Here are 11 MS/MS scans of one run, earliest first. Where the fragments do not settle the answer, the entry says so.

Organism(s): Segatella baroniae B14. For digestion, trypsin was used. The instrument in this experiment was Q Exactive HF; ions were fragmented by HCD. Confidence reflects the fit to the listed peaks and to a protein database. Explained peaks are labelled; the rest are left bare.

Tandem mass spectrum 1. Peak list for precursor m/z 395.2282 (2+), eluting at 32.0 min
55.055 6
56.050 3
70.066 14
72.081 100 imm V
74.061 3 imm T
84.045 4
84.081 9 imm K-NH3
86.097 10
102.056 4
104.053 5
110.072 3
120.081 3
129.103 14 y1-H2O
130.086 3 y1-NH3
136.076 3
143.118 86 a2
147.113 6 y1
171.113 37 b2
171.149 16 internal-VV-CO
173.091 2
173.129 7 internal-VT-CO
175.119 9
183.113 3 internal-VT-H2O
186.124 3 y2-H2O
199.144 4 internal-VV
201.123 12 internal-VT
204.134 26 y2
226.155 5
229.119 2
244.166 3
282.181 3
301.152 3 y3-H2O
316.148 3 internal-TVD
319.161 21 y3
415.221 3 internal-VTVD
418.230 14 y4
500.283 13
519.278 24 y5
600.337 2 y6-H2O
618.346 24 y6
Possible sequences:
1. AVVTVDGK at M+1 (almost certain)
Source protein: Uncharacterized protein (PBR_2004, D8DWH1)
Taxon: Segatella baroniae
Precursor neutral mass: 788.442 Da (M+1 peak)

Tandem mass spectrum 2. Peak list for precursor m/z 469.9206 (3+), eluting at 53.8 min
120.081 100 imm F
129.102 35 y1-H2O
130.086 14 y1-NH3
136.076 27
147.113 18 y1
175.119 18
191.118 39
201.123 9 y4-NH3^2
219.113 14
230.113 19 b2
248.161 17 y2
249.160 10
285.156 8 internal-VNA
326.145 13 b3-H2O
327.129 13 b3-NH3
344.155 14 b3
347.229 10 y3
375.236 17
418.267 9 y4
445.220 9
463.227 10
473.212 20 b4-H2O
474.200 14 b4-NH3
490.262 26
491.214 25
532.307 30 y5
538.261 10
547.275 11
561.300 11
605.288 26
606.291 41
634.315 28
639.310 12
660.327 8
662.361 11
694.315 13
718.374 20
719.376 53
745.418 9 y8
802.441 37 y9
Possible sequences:
1. QTNFIGGGVNAVTK at M+2 (almost certain)
Source protein: OmpA-related protein (PBR_2166, D8DWT8)
Taxon: Segatella baroniae
Precursor neutral mass: 1406.740 Da (M+2 peak)

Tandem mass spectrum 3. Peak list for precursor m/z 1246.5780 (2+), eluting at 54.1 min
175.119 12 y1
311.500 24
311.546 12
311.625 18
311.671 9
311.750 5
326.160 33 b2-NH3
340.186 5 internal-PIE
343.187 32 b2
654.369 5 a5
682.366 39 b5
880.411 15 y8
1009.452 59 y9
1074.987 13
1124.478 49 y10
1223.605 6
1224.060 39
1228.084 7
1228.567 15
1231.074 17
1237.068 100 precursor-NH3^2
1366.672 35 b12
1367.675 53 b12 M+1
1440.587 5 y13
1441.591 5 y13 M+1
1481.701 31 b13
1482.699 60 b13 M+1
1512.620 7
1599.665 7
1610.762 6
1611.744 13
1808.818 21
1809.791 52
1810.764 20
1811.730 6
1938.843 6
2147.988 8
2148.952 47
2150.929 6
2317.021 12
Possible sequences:
1. WRPIEPLSASNDDENSSTSTQR at M+2 (about even)
2. WRPIEPLSASN(+0.98)DDENSSTSTQR at M+1 (about even)
A deamidated peptide is hard to tell from a heavier isotope of the unmodified one.
Source protein: Outer membrane protein (PBR_0606, D8DZK0)
Taxon: Segatella baroniae
Precursor neutral mass: 2491.141 Da (M+2 peak)

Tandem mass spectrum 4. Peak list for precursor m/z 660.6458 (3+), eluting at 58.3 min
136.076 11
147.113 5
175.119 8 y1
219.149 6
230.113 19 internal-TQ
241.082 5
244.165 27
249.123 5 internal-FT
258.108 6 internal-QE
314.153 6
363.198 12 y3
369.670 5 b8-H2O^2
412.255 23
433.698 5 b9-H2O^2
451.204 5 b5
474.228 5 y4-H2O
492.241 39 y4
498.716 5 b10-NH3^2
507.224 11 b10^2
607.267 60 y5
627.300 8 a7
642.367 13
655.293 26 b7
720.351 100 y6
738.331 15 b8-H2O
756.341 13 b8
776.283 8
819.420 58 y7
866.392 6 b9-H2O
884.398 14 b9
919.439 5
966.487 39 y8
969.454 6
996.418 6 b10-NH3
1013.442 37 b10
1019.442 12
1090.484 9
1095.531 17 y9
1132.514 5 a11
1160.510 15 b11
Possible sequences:
1. AAHGNGFTQEFVIDESTR at M+1 (almost certain)
Source protein: Peptidase family M49 (PBR_0117, D8DXT4)
Taxon: Segatella baroniae
Precursor neutral mass: 1978.916 Da (M+1 peak)

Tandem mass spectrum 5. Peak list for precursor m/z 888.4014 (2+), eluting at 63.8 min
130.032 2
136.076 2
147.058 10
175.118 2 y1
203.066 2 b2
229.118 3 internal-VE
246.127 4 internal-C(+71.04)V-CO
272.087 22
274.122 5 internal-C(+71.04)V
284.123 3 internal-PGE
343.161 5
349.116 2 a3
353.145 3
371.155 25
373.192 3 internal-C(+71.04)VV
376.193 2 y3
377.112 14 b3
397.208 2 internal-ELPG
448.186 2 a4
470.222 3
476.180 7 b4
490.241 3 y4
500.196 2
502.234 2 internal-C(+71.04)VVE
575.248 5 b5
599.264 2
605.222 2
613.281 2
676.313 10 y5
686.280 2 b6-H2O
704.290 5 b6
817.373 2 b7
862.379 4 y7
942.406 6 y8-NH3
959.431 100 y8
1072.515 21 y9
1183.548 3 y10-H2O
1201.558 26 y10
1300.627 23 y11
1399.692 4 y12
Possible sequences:
1. SDC(+71.04)VVELPGEWNSNR (highly likely)
Source protein: Putative lipoprotein (PBR_0861, D8E0N4)
Taxon: Segatella baroniae
Precursor neutral mass: 1774.788 Da

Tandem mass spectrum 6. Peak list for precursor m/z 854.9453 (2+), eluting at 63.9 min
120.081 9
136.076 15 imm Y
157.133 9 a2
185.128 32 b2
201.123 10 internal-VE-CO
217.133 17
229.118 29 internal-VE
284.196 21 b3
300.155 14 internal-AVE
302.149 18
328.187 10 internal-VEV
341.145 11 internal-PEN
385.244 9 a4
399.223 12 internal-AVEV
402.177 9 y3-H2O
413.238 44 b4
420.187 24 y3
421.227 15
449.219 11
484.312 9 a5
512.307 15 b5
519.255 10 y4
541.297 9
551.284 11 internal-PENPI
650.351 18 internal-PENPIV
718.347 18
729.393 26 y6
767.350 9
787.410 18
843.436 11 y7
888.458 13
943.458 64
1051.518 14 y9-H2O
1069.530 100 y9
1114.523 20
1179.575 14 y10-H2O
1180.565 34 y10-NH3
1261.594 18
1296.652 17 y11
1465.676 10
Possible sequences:
1. LAVEVQPENPIVHTY (almost certain)
Source protein: Putative tetratricopeptide repeat domain protein (PBR_1916, D8DZ11)
Taxon: Segatella baroniae
Precursor neutral mass: 1707.876 Da

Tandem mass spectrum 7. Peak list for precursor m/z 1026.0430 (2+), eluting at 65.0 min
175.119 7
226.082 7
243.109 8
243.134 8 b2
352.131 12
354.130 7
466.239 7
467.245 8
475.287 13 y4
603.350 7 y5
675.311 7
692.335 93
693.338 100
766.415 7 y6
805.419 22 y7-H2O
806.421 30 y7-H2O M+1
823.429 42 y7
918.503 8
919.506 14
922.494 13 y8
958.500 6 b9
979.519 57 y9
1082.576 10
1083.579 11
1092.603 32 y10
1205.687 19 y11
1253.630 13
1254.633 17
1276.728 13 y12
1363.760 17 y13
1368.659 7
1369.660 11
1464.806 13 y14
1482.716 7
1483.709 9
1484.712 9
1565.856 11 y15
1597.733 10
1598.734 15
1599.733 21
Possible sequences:
1. IENQTTSALLGVGYQSIQK at M+1 (almost certain)
Source protein: DUF6850 domain-containing protein (PBR_1379, D8DSX7)
Taxon: Segatella baroniae
Precursor neutral mass: 2050.071 Da (M+1 peak)

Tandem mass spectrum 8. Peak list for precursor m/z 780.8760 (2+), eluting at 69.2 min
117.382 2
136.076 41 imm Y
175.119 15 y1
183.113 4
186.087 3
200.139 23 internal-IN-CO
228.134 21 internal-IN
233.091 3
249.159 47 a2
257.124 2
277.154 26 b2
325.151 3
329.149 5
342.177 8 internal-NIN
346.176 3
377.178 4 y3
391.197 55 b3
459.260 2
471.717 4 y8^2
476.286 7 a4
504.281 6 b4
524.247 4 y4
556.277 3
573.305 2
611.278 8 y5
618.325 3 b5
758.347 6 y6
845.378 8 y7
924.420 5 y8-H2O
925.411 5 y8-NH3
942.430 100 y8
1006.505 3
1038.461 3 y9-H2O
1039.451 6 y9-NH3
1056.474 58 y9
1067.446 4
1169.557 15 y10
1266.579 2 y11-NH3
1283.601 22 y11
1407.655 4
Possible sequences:
1. YININPSFSFSDR at M+1 (almost certain)
Source protein: LPS-assembly protein LptD central domain-containing protein (PBR_1820, D8DUR9)
Taxon: Segatella baroniae
Precursor neutral mass: 1559.737 Da (M+1 peak)

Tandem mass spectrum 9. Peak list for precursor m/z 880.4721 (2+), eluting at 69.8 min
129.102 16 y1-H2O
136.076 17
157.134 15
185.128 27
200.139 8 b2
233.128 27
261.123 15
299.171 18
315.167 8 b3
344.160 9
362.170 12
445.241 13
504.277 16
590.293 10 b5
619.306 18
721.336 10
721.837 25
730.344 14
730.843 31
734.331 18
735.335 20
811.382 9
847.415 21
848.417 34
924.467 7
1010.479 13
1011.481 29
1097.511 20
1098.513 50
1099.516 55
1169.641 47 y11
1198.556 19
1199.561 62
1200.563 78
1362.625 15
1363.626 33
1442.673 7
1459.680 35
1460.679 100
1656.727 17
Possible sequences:
1. AKDFQPVVDEAEALVK at M+1 (about even)
Precursor neutral mass: 1758.930 Da (M+1 peak)

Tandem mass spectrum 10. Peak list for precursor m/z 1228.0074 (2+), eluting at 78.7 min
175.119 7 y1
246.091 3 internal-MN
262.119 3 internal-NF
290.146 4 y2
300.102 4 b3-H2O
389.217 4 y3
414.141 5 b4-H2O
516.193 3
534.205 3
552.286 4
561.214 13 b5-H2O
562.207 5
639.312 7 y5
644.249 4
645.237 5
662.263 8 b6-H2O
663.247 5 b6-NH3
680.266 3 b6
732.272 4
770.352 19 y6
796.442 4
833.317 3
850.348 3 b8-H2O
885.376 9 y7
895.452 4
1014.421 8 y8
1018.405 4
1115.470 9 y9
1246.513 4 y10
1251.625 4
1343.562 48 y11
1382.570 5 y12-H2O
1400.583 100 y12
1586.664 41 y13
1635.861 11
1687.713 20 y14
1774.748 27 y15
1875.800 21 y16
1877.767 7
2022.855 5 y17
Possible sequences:
1. EGMNFTSTWGPMTEDMSYVDR at M+1 (almost certain)
Source protein: TonB-dependent siderophore receptor (PBR_0438, D8DUF8)
Taxon: Segatella baroniae
Precursor neutral mass: 2454.000 Da (M+1 peak)

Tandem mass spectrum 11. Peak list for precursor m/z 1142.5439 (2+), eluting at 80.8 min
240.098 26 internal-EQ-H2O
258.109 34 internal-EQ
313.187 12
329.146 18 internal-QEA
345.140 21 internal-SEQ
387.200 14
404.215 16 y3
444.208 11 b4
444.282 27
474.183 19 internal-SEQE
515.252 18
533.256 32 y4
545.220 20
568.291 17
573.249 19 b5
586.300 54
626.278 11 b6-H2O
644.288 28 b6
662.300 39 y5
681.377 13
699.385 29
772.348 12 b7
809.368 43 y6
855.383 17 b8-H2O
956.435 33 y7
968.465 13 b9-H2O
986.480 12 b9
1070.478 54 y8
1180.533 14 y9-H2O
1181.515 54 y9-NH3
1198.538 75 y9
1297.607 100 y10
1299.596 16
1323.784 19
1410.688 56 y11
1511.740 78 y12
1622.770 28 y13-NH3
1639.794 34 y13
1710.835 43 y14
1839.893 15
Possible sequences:
1. VSEQEAQTLVQNFFEEQEK at M+1 (almost certain)
Source protein: Peptidyl-prolyl cis-trans isomerase (fklB, D8DZT3)
Taxon: Segatella baroniae
Precursor neutral mass: 2283.073 Da (M+1 peak)